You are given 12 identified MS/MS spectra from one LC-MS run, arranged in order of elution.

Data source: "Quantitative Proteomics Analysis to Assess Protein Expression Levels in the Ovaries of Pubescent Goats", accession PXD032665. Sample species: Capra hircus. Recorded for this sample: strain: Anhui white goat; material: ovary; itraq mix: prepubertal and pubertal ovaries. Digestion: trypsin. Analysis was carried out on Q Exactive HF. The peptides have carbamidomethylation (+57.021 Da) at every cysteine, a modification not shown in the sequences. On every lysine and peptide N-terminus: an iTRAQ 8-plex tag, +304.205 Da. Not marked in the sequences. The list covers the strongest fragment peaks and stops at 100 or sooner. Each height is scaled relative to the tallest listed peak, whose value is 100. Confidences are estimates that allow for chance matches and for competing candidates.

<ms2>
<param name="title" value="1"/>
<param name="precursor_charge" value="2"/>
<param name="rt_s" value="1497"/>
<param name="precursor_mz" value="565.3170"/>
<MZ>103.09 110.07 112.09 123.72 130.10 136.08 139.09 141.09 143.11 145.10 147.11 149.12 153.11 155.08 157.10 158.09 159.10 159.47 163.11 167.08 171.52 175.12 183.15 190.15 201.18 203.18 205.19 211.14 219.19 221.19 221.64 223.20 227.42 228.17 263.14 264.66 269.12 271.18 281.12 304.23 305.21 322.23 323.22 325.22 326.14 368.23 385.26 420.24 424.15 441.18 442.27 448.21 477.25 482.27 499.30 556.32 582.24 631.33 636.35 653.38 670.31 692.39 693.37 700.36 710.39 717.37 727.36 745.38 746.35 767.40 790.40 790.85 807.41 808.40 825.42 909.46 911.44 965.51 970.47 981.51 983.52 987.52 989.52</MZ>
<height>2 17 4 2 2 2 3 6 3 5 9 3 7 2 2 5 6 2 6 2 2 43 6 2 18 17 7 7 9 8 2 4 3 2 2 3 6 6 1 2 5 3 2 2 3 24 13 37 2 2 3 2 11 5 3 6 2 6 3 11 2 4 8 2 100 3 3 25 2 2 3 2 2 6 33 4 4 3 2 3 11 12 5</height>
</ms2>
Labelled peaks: y1 +R 175.12; y3 +PL 385.26; y4 +N 499.30; y5 +G 556.32; y6 +P 653.38; y7 +G 710.39; b1 +D 420.24; b2 +G 477.25; b4 +PG 631.33; b5 +N 745.38; y1-NH3 158.09; y2-NH3 271.18; y3-NH3 368.23; y4-NH3 482.27; y6-NH3 636.35; y7-NH3 693.37; b5-H2O 727.36; int(GP) 155.08; int(PL-CO) 183.15; int(PL) 211.14; int(PGN) 269.12; int(GPGN) 326.14; imm(R-NH3) 112.09; whole tag 305.21
Possible peptides:
1) DGPGNPLR (very high)
Mods: only the fixed ones
Calculated monoisotopic mass: 1128.6194 Da
Matched intensity: 55%
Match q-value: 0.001

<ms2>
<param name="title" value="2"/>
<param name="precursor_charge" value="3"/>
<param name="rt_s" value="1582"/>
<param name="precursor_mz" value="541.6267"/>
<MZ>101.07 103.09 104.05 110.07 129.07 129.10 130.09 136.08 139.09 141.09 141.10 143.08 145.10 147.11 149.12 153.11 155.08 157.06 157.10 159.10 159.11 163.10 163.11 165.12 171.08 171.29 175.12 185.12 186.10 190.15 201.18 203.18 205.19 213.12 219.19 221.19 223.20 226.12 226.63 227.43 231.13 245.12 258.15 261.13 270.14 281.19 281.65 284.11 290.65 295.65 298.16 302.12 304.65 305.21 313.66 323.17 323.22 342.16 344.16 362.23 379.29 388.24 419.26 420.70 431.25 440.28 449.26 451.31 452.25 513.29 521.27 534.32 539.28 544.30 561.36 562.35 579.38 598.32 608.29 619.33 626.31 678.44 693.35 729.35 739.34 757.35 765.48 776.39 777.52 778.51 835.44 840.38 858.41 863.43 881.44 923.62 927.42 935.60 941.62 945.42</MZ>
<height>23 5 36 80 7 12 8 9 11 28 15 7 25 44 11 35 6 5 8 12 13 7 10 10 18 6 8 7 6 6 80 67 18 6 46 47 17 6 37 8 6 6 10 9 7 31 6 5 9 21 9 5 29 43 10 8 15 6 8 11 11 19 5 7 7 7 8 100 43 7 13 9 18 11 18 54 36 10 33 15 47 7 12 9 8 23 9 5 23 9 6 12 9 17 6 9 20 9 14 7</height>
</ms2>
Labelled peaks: y1 +K 451.31; y2 +Q 579.38; y3 +V 678.44; y4 +S 765.48; b1 +M[Oxidation] 452.25; b2 +S 539.28; b3 +S 626.31; b4 +M 757.35; b5 +T 858.41; b6 +S 945.42; y2-H2O 561.36; y2-NH3 562.35; b2-H2O 521.27; b3-H2O 608.29; b4-CH4SO 693.35; b4-H2O 739.34; b5-H2O 840.38; b6-H2O 927.42; a3 598.32; a4 729.35; imm(Q) 101.07; imm(M) 104.05; whole tag 305.21
Possible peptides:
1) M[Oxidation]SSMTSVQK (very high)
Mods: oxidation on M1
Calculated monoisotopic mass: 1621.8629 Da
Matched intensity: 33%
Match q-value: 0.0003

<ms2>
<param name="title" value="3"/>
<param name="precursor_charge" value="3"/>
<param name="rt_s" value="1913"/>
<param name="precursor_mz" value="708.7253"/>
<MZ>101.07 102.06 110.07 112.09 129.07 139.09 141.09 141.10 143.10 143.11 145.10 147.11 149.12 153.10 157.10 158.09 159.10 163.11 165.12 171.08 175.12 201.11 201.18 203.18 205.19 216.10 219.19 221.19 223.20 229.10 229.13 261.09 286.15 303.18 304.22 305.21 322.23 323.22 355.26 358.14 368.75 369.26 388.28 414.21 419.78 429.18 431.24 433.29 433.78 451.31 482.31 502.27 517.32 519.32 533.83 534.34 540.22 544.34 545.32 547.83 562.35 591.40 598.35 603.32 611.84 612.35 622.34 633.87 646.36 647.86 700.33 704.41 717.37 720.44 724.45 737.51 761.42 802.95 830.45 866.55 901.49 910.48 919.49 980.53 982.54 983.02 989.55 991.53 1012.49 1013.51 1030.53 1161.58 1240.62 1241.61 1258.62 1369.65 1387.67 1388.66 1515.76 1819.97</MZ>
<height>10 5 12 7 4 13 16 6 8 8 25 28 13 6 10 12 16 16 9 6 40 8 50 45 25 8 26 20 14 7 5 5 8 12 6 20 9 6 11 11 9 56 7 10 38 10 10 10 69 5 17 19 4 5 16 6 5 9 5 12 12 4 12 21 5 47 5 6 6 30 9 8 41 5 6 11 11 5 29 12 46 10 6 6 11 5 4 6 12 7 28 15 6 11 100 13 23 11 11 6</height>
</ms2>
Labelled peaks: y1 +R 175.12; y3 +GA 303.18; y4 +Q 431.24; y5 +A 502.27; y6 +T 603.32; y7 +N 717.37; y8 +L 830.45; y9 +A 901.49; y10 +E 1030.53; y11 +M 1161.58; y12 +P 1258.62; y13 +E 1387.67; b1 +K 737.51; b1(2+) 369.26; b2 +E 866.55; b2(2+) 433.78; b3(2+) +P 482.31; b4(2+) +M 547.83; b5(2+) +E 612.35; b6(2+) +A 647.86; b7(2+) +L 704.41; b8(2+) +N 761.42; y1-NH3 158.09; y2-NH3 229.13; y3-NH3 286.15; y4-NH3 414.21; y7-NH3 700.33; y10-NH3 1013.51; y12-H2O 1240.62; y12-NH3 1241.61; y13-H2O 1369.65; b9-H2O(2+) 802.95; int(GA) 129.07; int(PM-CO) 201.11; int(NT) 216.10; int(PM) 229.10; int(ME) 261.09; int(EPM) 358.14; int(PMEA) 429.18; imm(Q) 101.07; imm(E) 102.06; imm(R-NH3) 112.09
Possible peptides:
1) KEPMEALNTAQGAR (very high)
Mods: only the fixed ones
Calculated monoisotopic mass: 2123.1618 Da
Matched intensity: 54%
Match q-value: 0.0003

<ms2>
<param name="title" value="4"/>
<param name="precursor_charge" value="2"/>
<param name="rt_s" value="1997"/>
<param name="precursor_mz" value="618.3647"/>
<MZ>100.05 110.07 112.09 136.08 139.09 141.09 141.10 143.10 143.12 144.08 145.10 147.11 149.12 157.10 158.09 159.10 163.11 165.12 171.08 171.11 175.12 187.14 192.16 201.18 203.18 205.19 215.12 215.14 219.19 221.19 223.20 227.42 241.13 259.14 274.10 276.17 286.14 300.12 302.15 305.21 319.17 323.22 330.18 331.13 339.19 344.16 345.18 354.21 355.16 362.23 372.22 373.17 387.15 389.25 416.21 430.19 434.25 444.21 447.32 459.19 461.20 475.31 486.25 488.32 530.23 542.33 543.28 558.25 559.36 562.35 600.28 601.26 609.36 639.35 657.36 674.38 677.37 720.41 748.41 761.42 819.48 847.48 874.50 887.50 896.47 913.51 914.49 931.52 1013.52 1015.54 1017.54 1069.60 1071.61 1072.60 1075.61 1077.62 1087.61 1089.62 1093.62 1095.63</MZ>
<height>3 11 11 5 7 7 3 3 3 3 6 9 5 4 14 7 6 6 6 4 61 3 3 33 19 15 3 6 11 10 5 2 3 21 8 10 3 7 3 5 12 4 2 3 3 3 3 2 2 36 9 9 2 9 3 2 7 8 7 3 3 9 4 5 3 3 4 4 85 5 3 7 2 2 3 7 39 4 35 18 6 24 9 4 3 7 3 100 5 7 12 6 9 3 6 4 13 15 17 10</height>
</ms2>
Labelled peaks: y1 +R 175.12; y2 +T 276.17; y3 +I 389.25; y4 +V 488.32; y5 +A 559.36; y6 +D 674.38; y7 +S 761.42; y8 +I 874.50; b1 +G 362.23; b2 +I 475.31; b3 +S 562.35; b4 +D 677.37; b5 +A 748.41; b6 +V 847.48; y1-NH3 158.09; y2-NH3 259.14; y3-NH3 372.22; y5-NH3 542.33; y6-NH3 657.36; a2 447.32; precursor-H2O(2+) 609.36; int(AV-CO) 143.12; int(AV) 171.11; int(IT-CO) 187.14; int(IT) 215.14; int(SDA) 274.10; int(DAV) 286.14; int(SDAV) 373.17; imm(R-NH3) 112.09; whole tag 305.21
Possible peptides:
1) GISDAVITR (very high)
Mods: only the fixed ones
Calculated monoisotopic mass: 1234.7188 Da
Matched intensity: 47%
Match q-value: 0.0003

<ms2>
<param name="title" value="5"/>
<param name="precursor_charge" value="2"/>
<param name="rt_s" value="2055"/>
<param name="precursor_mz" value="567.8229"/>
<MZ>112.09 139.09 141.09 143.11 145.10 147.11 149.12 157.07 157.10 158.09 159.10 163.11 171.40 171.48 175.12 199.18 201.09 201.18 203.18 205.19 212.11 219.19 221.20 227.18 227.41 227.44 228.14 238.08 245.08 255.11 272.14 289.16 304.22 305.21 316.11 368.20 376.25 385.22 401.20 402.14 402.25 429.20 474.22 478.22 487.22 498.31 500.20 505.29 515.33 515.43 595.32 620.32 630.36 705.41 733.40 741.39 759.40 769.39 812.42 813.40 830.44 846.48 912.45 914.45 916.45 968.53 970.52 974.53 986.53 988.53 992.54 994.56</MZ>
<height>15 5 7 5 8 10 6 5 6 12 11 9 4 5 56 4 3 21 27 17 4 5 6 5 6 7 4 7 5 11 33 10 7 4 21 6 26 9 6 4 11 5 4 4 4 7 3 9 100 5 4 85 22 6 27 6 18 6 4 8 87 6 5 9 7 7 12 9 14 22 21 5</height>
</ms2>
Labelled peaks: y1 +R 175.12; y2 +N 289.16; y3 +L 402.25; y4 +L 515.33; y5 +D 630.36; y6 +E 759.40; b1 +A 376.25; b2 +E 505.29; b3 +D 620.32; b4 +L 733.40; b5 +L 846.48; y1-NH3 158.09; y2-NH3 272.14; y3-NH3 385.22; y4-NH3 498.31; y6-H2O 741.39; a4 705.41; int(LL-CO) 199.18; int(LL) 227.18; int(LN) 228.14; int(ED) 245.08; imm(R-NH3) 112.09; whole tag 305.21
Possible peptides:
1) AEDLLNR (very high)
Mods: only the fixed ones
Calculated monoisotopic mass: 1133.6347 Da
Matched intensity: 50%
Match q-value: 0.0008

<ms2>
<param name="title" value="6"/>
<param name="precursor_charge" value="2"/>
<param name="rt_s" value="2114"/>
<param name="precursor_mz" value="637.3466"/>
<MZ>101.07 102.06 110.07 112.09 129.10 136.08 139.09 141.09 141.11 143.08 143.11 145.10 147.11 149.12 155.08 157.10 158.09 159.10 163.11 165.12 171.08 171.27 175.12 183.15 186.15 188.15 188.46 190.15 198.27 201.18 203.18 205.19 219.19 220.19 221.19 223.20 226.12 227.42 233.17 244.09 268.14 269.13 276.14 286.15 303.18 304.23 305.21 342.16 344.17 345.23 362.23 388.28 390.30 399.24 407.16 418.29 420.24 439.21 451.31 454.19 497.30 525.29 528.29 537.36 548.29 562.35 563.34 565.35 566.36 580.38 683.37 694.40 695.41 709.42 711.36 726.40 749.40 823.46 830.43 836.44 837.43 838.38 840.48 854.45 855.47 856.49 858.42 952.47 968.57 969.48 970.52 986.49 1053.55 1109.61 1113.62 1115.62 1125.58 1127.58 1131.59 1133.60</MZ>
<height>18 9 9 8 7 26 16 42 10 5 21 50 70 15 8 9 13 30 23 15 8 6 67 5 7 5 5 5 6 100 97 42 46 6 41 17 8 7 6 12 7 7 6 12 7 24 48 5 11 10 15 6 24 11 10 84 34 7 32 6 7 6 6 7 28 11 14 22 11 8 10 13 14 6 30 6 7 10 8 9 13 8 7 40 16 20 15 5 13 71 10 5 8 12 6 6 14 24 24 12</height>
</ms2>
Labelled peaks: y1 +R 175.12; y2 +Q 303.18; y4 +FL 563.34; y5 +Y 726.40; y6 +Q 854.45; b1 +D 420.24; b2 +Q 548.29; b3 +Y 711.36; b4 +F 858.42; y1-NH3 158.09; y2-NH3 286.15; y3-NH3 399.24; y6-NH3 837.43; a3 683.37; a4 830.43; imm(Q) 101.07; imm(R-NH3) 112.09; imm(Y) 136.08; whole tag 305.21
Possible peptides:
1) DQYFLQR (very high)
Mods: only the fixed ones
Calculated monoisotopic mass: 1272.6769 Da
Matched intensity: 22%
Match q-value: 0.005

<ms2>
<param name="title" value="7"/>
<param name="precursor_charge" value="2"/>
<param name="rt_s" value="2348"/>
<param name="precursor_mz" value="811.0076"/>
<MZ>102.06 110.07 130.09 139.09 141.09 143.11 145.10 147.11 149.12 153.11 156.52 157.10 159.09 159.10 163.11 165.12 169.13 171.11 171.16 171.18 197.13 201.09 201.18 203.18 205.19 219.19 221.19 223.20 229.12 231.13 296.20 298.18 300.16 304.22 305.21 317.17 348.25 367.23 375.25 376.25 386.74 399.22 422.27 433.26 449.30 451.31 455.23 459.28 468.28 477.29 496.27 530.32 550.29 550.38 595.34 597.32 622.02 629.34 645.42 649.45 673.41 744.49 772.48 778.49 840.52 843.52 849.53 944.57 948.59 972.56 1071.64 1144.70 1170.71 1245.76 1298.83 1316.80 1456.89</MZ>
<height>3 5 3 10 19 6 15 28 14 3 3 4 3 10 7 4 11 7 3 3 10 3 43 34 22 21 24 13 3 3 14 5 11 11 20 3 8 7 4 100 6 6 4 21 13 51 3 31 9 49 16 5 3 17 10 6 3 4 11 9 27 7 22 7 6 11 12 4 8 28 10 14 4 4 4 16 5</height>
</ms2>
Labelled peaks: y1 +K 451.31; y2 +V 550.38; y3 +V 649.45; y4 +E 778.49; y5 +A 849.53; y6 +V 948.59; y8 +PV 1144.70; y9 +T 1245.76; b1 +A 376.25; b2 +T 477.29; b4 +PV 673.41; b5 +V 772.48; b6 +A 843.52; b7 +E 972.56; b8 +V 1071.64; b9 +V 1170.71; b2-H2O 459.28; a1 348.25; a2 449.30; a4 645.42; a5 744.49; a7 944.57; int(PV-CO) 169.13; int(VA) 171.11; int(PV) 197.13; int(AE) 201.09; int(EV) 229.12; int(PVV) 296.20; int(VAE) 300.16; int(PVVA) 367.23; int(PVVAE) 496.27; int(PVVAEV) 595.34; imm(E) 102.06; whole tag 305.21
Possible peptides:
1) ATPVVAEVVK (very high)
Mods: only the fixed ones
Calculated monoisotopic mass: 1620.0072 Da
Matched intensity: 57%
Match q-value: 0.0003

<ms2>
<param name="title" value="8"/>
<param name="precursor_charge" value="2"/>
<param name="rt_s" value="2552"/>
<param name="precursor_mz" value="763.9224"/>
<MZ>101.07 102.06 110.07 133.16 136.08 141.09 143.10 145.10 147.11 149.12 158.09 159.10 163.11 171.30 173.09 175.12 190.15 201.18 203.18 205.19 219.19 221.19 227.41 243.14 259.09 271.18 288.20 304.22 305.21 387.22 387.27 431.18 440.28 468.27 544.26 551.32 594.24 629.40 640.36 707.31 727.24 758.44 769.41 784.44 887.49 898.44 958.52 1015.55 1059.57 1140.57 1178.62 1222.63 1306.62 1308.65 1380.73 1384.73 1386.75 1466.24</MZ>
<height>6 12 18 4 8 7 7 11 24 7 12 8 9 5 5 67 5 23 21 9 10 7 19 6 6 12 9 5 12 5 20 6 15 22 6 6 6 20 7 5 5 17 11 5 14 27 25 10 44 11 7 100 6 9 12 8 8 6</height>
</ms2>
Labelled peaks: y1 +R 175.12; y2 +L 288.20; y3 +V 387.27; y5 +IE 629.40; y6 +E 758.44; y7 +E 887.49; y8 +A 958.52; y9 +T 1059.57; b1 +Y 468.27; b3 +TA 640.36; b4 +E 769.41; b5 +E 898.44; b7 +IE 1140.57; y1-NH3 158.09; y2-NH3 271.18; b2-H2O 551.32; a1 440.28; int(TA) 173.09; int(EI) 243.14; int(EE) 259.09; int(TAEE) 431.18; imm(E) 102.06; imm(Y) 136.08
Possible peptides:
1) YTAEEIEVLR (very high)
Mods: only the fixed ones
Calculated monoisotopic mass: 1525.8295 Da
Matched intensity: 48%
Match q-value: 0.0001

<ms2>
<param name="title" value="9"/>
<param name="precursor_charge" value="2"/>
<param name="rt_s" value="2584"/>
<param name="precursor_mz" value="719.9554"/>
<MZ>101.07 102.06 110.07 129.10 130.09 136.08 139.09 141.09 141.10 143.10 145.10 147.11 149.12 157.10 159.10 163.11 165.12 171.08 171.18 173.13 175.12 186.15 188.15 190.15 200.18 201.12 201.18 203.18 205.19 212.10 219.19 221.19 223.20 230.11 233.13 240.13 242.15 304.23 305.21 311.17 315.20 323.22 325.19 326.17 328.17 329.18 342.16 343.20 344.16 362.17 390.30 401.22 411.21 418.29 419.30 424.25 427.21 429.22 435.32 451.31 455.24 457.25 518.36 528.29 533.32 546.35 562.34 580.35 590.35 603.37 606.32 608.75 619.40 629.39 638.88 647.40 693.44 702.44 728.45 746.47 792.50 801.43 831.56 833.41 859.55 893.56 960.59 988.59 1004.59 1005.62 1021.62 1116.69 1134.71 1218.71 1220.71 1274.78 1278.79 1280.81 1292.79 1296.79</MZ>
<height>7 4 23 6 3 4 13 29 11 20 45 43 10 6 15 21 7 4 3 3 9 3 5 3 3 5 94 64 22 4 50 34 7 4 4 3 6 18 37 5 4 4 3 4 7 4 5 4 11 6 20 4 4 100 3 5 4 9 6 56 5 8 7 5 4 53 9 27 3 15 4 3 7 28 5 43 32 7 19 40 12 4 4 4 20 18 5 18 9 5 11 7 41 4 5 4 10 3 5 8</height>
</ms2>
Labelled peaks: y1 +K 451.31; y2 +E 580.35; y3 +L 693.44; y4 +V 792.50; y5 +T 893.56; y6 +Q 1021.62; b1 +L 418.29; b2 +Q 546.35; b3 +T 647.40; b4 +V 746.47; b5 +L 859.55; b6 +E 988.59; y2-H2O 562.34; y6-NH3 1004.59; b3-H2O 629.39; b4-H2O 728.45; a1 390.30; a2 518.36; a3 619.40; a5 831.56; a6 960.59; int(QTV) 329.18; imm(Q) 101.07; imm(E) 102.06; whole tag 305.21
Possible peptides:
1) LQTVLEK (very high)
Mods: only the fixed ones
Calculated monoisotopic mass: 1437.9016 Da
Matched intensity: 41%
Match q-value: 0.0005

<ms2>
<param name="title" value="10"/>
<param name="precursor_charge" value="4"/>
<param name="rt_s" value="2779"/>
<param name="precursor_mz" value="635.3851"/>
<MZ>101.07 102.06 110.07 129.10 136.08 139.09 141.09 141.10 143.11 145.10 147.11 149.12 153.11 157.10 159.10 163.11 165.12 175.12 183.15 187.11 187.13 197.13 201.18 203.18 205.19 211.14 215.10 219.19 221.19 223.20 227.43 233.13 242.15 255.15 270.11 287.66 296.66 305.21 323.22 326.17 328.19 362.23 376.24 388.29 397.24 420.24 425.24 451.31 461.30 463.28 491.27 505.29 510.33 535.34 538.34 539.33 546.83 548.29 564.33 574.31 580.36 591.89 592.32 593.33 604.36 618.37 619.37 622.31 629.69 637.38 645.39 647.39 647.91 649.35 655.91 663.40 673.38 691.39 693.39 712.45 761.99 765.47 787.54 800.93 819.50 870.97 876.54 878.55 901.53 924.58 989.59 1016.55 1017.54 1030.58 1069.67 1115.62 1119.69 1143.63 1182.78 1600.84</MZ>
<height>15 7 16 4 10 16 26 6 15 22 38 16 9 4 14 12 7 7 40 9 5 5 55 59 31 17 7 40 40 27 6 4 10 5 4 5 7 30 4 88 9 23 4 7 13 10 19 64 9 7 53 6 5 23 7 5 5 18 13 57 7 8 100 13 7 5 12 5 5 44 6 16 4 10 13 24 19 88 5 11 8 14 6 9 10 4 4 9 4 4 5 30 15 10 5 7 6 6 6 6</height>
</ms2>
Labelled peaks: y1 +K 451.31; y2 +E 580.36; y3 +G 637.38; y4 +K 1069.67; y4(2+) 535.34; y5 +I 1182.78; y5(2+) 591.89; y6(2+) +Q 655.91; y7(2+) +L 712.45; y8(2+) +V 761.99; y9(2+) +D 819.50; y11(2+) +PL 924.58; b1 +G 362.23; b2 +E 491.27; b3 +T 592.32; b4 +V 691.39; b6 +PL 901.53; b7 +D 1016.55; b8 +V 1115.62; y3-H2O 619.37; y6-NH3(2+) 647.39; b3-H2O 574.31; b4-H2O 673.38; a2 463.28; a3 564.33; a4 663.40; int(PLD) 326.17; int(LDV) 328.19; int(VPLD) 425.24; imm(Q) 101.07; imm(E) 102.06; whole tag 305.21
Possible peptides:
1) GETVPLDVLQIKGEK (very high)
Mods: only the fixed ones
Calculated monoisotopic mass: 2537.5197 Da
Matched intensity: 49%
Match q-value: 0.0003

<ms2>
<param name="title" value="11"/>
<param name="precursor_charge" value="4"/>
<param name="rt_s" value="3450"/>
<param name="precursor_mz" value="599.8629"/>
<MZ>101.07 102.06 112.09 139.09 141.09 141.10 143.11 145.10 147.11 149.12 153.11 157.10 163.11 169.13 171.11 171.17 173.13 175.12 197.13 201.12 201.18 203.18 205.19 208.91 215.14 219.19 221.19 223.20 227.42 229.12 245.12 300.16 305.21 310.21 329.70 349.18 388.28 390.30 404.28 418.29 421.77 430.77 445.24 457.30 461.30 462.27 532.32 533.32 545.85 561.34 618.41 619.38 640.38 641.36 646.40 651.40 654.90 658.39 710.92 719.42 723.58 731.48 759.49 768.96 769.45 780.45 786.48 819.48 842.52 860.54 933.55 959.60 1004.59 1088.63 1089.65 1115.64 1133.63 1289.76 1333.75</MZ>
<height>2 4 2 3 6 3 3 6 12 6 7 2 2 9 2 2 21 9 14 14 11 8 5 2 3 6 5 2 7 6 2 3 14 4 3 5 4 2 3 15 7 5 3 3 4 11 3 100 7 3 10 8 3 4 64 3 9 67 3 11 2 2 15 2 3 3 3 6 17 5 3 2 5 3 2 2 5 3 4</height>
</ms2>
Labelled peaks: y1 +R 175.12; y3 +SS 349.18; y4 +L 462.27; y5 +V 561.34; y6 +P 658.39; y6(2+) 329.70; y7(2+) +K 545.85; y8(2+) +F 619.38; y9(2+) +A 654.90; y10(2+) +E 719.42; y11(2+) +V 768.96; y12(2+) +T 819.48; b1 +L 418.29; b2 +D 533.32; b3 +L 646.40; b4 +I 759.49; b5 +T 860.54; b6 +V 959.60; b7 +E 1088.63; y2-NH3 245.12; y4-NH3 445.24; y6-H2O 640.38; y6-NH3 641.36; y10-NH3(2+) 710.92; b5-H2O 842.52; a1 390.30; a3 618.41; int(PV-CO) 169.13; int(TV-CO) 173.13; int(PV) 197.13; int(TV) 201.12; int(IT) 215.14; int(DL) 229.12; int(VEA) 300.16; int(PVL) 310.21; int(EAFK) 780.45; imm(E) 102.06; imm(R-NH3) 112.09
Possible peptides:
1) LDLITVEAFKPVLSSR (very high)
Mods: only the fixed ones
Calculated monoisotopic mass: 2395.4300 Da
Matched intensity: 72%
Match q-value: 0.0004

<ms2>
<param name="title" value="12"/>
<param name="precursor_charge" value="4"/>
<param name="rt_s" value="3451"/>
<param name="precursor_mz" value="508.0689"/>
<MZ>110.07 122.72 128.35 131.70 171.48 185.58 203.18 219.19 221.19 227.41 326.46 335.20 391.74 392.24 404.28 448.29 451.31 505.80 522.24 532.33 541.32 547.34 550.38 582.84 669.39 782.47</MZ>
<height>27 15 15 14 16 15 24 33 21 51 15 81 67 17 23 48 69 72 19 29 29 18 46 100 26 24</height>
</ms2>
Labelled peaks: y1 +K 451.31; y2 +V 550.38; b1 +V 404.28; b2 +Q 532.33; b3 +H 669.39; b3(2+) 335.20; b4 +I 782.47; b4(2+) 391.74; b5(2+) +I 448.29; b6(2+) +D 505.80; b7(2+) +A 541.32; b8-H2O(2+) 582.84; imm(H) 110.07
Possible peptides:
1) VQHIIDATLAIVK (very high)
Mods: only the fixed ones
Calculated monoisotopic mass: 2028.2557 Da
Matched intensity: 70%
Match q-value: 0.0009